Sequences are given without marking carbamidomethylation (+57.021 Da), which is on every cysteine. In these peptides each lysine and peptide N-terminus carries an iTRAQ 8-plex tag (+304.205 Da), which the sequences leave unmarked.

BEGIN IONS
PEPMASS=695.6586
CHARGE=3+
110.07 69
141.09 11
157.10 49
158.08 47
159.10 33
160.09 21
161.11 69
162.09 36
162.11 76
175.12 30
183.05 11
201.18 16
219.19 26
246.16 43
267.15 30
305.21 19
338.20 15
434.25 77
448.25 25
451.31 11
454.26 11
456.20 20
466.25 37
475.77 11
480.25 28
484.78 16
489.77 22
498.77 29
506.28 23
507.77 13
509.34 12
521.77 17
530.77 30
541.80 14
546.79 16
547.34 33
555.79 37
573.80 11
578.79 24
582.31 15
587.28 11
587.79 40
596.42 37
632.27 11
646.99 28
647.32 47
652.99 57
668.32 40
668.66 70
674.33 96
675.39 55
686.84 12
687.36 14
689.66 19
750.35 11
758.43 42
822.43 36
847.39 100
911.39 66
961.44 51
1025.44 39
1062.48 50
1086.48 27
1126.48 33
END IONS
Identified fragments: y1 = 175.12 | y2 = 246.16 | y7 = 911.39 | y7++ = 456.20 | y8 = 1025.44 | y9 = 1126.48 | y10++ = 632.27 | b1 = 434.25 | b2 = 547.34 | b3 = 675.39 | b4 = 822.43 | b5++ = 480.25 | b6++ = 530.77 | b7++ = 587.79 | y5-CH4SO = 587.28 | y8-CH4SO = 961.44 | y9-CH4SO = 1062.48 | b4-CH4SO = 758.43 | b6-H2O++ = 521.77 | b7-H2O++ = 578.79 | b11-NH3++ = 847.39 | p-CH4SO+++ = 674.33 | p-H2O+++ = 689.66 | imm H = 110.07 | whole tag = 305.21
Possible peptides:
* EIQM(+15.99)HTNPYM(+15.99)EEAR - near certain, 99%
Monoisotopic mass: 2083.9610 Da
Error: -3.4 ppm
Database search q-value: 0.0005
Source protein: Uncharacterized protein (PHATRDRAFT_50175, B7GD72)
Location: 350-363
Organism: Phaeodactylum tricornutum
Neutral mass: 2083.954 Da
Order not fixed by the main ion series: P8-E12

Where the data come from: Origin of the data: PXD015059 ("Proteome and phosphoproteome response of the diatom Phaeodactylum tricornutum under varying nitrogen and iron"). The analysed material came from Phaeodactylum tricornutum. Sample details: material: cells. Cleavage enzyme: trypsin. Data acquired on LTQ Orbitrap Velos.